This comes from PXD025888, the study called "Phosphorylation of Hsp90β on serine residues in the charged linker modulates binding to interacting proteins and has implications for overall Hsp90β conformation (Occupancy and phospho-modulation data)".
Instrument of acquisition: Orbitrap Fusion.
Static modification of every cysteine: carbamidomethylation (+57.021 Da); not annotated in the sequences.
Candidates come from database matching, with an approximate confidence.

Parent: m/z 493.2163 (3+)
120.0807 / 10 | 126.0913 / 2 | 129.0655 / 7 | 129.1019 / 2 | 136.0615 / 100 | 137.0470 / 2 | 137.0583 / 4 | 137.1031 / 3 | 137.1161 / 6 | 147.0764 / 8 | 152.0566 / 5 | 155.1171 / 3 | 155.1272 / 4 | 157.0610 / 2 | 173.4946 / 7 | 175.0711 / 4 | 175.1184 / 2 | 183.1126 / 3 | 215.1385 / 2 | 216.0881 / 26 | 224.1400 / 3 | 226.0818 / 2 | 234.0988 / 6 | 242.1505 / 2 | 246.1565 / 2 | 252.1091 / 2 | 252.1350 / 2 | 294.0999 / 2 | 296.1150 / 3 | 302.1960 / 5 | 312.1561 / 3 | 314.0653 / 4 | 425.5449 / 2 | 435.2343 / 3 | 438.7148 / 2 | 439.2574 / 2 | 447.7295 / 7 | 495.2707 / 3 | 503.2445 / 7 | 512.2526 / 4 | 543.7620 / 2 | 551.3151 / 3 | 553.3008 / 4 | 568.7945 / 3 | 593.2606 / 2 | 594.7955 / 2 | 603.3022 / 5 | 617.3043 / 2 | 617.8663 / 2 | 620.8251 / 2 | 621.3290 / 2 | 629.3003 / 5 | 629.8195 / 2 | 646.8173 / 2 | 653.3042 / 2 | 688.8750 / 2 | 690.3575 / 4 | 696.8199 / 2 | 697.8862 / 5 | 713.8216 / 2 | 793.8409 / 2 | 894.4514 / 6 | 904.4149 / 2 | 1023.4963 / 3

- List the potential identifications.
  SSS[Phospho]LEGFHNHFK[Label:13C(6)15N(2)] [0.95]

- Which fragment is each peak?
  120.0807	imm. F
137.1161	y1-H2O
147.0764	a2
155.1272	y1
157.0610	b2-H2O
175.0711	b2
302.1960	y2
439.2574	y3
447.7295	y7(2+)
503.2445	y8-H2O(2+)
512.2526	y8(2+)
553.3008	y4
568.7945	y9(2+)
603.3022	y10-H3PO4(2+)
646.8173	y11-H3PO4(2+)
690.3575	y5
894.4514	y7
1023.4963	y8

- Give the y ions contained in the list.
  y1, y2, y3, y4, y5, y7, y8 and y9.

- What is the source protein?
  GRB2-associated-binding protein 1 (GAB1, Q13480), residues 417 to 428.